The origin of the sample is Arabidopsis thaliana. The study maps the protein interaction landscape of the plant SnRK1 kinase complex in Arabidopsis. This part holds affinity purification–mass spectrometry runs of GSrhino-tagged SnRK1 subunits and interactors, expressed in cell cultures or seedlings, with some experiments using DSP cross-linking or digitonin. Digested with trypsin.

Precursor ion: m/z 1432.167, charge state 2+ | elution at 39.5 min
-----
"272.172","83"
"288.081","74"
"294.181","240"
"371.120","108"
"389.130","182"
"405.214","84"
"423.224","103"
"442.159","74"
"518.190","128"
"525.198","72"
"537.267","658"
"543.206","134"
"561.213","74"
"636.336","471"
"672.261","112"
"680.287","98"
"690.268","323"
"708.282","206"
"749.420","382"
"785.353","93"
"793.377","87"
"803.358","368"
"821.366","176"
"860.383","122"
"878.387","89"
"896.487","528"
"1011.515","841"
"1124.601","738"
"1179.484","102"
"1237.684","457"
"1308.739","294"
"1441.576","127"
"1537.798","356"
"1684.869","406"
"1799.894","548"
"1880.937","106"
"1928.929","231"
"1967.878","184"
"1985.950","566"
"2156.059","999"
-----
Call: ATN[+0.9840]GDTFLGGEDFDNALLDFLVNEFK
Certainty: 90%
Bond coverage: 18 of 25
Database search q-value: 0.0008
Stretches of unproven order: A1-T6, N15-A16, F25-K26
Marked peaks: int N[+0.9840]GD at 288.081, y2 at 294.181, int TN[+0.9840]GD at 389.130, y3-H2O at 405.214, y3 at 423.224, b5-H2O at 442.159, y4 at 537.267, b6-H2O at 543.206, b6 at 561.213, y5 at 636.336, a7 at 680.287, b7-H2O at 690.268, b7 at 708.282, y6 at 749.420, a8 at 793.377, b8-H2O at 803.358, b8 at 821.366, b9-H2O at 860.383, b9 at 878.387, y7 at 896.487, y8 at 1011.515, y9 at 1124.601, b12 at 1179.484, y10 at 1237.684, b14 at 1441.576, y13 at 1537.798, y14 at 1684.869, y15 at 1799.894, y16 at 1928.929, y17 at 1985.950, y19 at 2156.059